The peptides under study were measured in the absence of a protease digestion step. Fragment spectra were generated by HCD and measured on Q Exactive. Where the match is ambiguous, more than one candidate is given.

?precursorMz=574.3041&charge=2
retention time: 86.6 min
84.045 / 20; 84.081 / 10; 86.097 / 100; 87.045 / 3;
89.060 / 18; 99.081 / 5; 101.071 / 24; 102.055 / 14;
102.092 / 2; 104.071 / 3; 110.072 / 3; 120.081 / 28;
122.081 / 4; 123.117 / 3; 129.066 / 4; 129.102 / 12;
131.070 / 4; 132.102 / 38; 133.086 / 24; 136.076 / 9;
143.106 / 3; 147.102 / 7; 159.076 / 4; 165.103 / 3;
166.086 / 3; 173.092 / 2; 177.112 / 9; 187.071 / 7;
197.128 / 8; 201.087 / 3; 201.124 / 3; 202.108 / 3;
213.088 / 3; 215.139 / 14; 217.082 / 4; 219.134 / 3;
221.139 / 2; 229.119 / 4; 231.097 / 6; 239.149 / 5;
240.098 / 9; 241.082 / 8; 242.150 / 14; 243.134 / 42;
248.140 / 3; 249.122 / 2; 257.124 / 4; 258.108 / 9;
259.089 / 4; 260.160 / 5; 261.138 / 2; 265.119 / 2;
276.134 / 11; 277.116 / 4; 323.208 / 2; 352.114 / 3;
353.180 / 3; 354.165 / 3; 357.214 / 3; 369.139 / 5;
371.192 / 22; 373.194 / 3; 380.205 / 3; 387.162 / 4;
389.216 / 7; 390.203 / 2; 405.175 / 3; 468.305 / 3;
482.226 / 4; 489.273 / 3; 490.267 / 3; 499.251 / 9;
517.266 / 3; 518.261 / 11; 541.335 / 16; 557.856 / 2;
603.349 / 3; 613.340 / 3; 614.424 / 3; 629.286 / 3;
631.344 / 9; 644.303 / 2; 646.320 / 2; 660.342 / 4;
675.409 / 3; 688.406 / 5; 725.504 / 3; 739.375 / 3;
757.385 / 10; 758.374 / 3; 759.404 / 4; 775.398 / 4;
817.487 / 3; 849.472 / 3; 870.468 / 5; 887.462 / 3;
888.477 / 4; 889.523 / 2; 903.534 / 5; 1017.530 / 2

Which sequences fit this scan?
LEQFLQQEL (firm, 99%)

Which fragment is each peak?
132.102 = y1, 517.266 = y4, 243.134 = b2, 371.192 = b3, 518.261 = b4, 631.344 = b5, 759.404 = b6, 887.462 = b7, 499.251 = y4-H2O, 353.180 = b3-H2O, 354.165 = b3-NH3, 613.340 = b5-H2O, 215.139 = a2, 490.267 = a4, 603.349 = a5, 389.216 = int(QFL), 405.175 = int(EQF), 84.045 = immonium E-H2O, 86.097 = immonium L/I, 101.071 = immonium Q, 102.055 = immonium E, 120.081 = immonium F

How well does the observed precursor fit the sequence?
We calculate m/z 574.3033, so the error is +1.4 ppm.

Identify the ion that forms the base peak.
The peak at m/z 86.097 comes from immonium L/I, that is, the immonium ion of leucine or isoleucine.